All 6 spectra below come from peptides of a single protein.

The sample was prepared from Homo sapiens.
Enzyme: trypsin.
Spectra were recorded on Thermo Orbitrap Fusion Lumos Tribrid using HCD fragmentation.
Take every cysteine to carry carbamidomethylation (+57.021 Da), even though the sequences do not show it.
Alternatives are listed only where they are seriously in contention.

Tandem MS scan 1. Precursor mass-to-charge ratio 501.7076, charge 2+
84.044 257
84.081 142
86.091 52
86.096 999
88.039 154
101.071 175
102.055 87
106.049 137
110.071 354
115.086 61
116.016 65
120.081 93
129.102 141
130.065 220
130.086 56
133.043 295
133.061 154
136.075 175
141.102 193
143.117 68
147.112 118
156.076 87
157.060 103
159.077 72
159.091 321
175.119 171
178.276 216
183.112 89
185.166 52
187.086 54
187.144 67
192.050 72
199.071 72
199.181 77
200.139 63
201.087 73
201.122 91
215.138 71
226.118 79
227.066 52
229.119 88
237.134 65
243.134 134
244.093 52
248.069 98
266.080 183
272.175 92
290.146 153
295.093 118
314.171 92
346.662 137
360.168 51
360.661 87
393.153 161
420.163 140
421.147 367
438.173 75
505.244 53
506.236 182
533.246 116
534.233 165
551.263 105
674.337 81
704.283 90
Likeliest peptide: QDGHLWCS (0.98)
Fragment matches:
immonium L/I	86.10
b4-NH3+	421.15
immonium H	110.07
immonium W	159.09
immonium C(cam)	133.04
immonium Q-NH3	84.04
y2+	266.08
a1+	101.07
b5-NH3+	534.23
y1-H2O+	88.04
b4-H2O+	420.16
y1+	106.05
b5-H2O+	533.25
b5+	551.26
y2-H2O+	248.07
b6-NH3++	360.66
b4+	438.17
b2+	244.09
b2-NH3+	227.07
b6-H2O++	360.17

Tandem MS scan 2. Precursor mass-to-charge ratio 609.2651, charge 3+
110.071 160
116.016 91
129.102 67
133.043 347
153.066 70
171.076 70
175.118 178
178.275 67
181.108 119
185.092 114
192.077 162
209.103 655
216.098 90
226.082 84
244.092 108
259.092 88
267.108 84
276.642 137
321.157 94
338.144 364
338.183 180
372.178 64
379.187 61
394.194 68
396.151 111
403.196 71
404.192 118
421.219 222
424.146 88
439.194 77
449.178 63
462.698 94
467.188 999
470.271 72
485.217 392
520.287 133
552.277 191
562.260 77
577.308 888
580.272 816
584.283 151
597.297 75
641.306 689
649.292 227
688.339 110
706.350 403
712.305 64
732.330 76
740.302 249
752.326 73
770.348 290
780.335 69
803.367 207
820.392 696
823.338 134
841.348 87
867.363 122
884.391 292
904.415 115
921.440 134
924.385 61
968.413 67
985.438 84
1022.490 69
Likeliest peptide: AHEEICTTNEGVM[Oxidation]YR (0.99)
Fragment matches:
b4+	467.19
y5-CH4SO+	577.31
b5+	580.27
y7-CH4SO+	820.39
y5+	641.31
b2+	209.10
y6-CH4SO+	706.35
y3+	485.22
b3+	338.14
immonium C(cam)	133.04
y7+	884.39
y6+	770.35
b6+	740.30
y3-CH4SO+	421.22
a5+	552.28
y2+	338.18
y1+	175.12
immonium H	110.07
y4+	584.28
y8-CH4SO+	921.44
b7-H2O+	823.34
y4-CH4SO+	520.29
y7-NH3+	867.36
a2+	181.11
internal HEE	396.15
internal NE	244.09
y5++	321.16
b8-H2O++	462.70
internal TN	216.10
internal EE	259.09
b7+	841.35
internal NE-H2O	226.08
internal HE	267.11
y8+	985.44
a4+	439.19
b5-H2O+	562.26
y9-CH4SO+	1022.49
y8-NH3+	968.41
internal EEI	372.18
a6+	712.31
b4-H2O+	449.18
b8-H2O+	924.39

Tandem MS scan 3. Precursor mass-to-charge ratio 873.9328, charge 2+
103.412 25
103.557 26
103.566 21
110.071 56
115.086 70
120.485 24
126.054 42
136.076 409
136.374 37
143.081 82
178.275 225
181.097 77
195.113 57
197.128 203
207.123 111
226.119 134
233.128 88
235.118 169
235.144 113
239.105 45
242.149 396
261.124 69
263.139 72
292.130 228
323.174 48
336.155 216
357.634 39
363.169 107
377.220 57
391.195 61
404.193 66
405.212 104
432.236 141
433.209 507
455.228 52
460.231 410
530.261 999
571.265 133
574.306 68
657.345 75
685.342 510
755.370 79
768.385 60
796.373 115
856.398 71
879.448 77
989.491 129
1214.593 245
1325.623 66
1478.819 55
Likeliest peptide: AAVYQPQPHPQPPPYG (0.99)
Fragment matches:
y5+	530.26
internal PQPHPQ	685.34
y4+	433.21
internal PQPH	460.23
immonium Y	136.08
b3+	242.15
y11+	1214.59
internal YQ	292.13
y3+	336.16
internal PH	235.12
internal QP	226.12
y9+	989.49
internal VY-CO	235.14
internal PH-CO	207.12
b4+	405.21
internal PY-CO	233.13
b2+	143.08
y7+	755.37
internal VY	263.14
a2+	115.09
internal PY	261.12
y12-NH3+	1325.62
internal VYQ	391.20
a4+	377.22
internal PP	195.11
immonium H	110.07
internal PPPY	455.23
internal PQP	323.17
y2+	239.11

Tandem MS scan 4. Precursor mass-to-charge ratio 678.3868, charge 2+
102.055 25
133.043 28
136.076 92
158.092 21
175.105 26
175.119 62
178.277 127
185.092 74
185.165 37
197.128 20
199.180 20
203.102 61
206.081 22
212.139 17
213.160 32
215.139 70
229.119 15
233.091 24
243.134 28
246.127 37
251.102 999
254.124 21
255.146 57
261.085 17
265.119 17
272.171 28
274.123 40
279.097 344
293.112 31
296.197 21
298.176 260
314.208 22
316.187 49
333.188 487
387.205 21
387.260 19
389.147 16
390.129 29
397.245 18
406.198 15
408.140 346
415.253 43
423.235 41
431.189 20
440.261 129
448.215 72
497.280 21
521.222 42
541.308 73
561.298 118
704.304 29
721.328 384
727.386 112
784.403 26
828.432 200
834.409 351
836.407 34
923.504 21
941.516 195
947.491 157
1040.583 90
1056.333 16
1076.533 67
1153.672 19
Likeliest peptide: TTIVITWTPAPR (0.99)
Fragment matches:
b3-H2O+	298.18
y7+	828.43
y8+	941.52
y4+	440.26
y6+	727.39
y9+	1040.58
b2-H2O+	185.09
y5+	541.31
y1+	175.12
b2+	203.10
y2-NH3+	255.15
b3+	316.19
b4+	415.25
y4-NH3+	423.24
y2+	272.17
a2+	175.11
internal TIV	314.21
internal TIV-H2O	296.20
y8-H2O+	923.50
y1-NH3+	158.09
a4+	387.26
y10+	1153.67
b4-H2O+	397.25

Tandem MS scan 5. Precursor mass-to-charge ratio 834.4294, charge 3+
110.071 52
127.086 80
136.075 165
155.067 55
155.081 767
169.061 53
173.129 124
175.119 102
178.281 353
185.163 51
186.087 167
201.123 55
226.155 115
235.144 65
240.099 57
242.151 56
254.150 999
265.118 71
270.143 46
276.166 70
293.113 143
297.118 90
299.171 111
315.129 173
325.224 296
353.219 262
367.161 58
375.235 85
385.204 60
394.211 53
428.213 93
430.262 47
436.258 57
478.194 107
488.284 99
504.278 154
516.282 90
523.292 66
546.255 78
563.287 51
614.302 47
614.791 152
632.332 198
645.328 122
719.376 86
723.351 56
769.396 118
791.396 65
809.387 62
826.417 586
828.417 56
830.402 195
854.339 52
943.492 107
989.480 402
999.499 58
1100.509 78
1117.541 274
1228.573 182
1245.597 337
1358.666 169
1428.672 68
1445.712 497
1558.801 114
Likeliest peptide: PGVVYEGQLISIQQYGHQEVTR (0.99)
Fragment matches:
b3+	254.15
b2+	155.08
y7+	826.42
y12+	1445.71
y8+	989.48
y10+	1245.60
a4+	325.22
y9+	1117.54
b4+	353.22
y5+	632.33
b8+	830.40
y10-NH3+	1228.57
internal EGQ	315.13
y11+	1358.67
internal GQ	186.09
immonium Y	136.08
y4+	504.28
y10-NH3++	614.79
internal YE	293.11
internal IS-CO	173.13
b6+	645.33
y6+	769.40
a3+	226.16
y13+	1558.80
internal GQL	299.17
internal YEGQ	478.19
b9+	943.49
y1+	175.12
a5+	488.28
internal EGQL	428.21
internal EGQ-H2O	297.12
b5+	516.28
y3+	375.24
a2+	127.09
y9-NH3+	1100.51
internal YE-CO	265.12
y2+	276.17
y12-NH3+	1428.67
y7-NH3+	809.39
y6++	385.20
b18++	999.50
internal QL	242.15
parent-H2O+++	828.42
y12++	723.35
internal IS	201.12
immonium H	110.07
y10-H2O++	614.30

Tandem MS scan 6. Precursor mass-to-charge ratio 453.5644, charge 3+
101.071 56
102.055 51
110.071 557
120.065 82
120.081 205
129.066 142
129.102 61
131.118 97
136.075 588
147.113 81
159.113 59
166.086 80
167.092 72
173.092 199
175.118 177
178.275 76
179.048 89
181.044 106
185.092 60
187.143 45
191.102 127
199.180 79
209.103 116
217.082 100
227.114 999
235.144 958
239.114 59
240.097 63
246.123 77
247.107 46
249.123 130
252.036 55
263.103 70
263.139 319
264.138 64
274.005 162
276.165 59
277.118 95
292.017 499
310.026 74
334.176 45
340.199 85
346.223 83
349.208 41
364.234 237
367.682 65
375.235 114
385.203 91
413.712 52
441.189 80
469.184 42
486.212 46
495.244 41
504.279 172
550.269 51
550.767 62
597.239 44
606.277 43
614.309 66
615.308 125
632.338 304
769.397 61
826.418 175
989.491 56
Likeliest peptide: IQQYGHQEVTR (0.99)
Fragment matches:
immonium Y	136.08
immonium H	110.07
y5+	632.34
y1+	175.12
y7+	826.42
y4+	504.28
y5-NH3+	615.31
y3+	375.24
y6++	385.20
y9-H2O++ isotope	550.77
y6+	769.40
y2+	276.17
immonium Q	101.07
y7++	413.71
immonium E	102.06
y9-H2O++	550.27
internal QYGH	486.21
y8++	495.24

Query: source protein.
Fibronectin (FN1, P02751).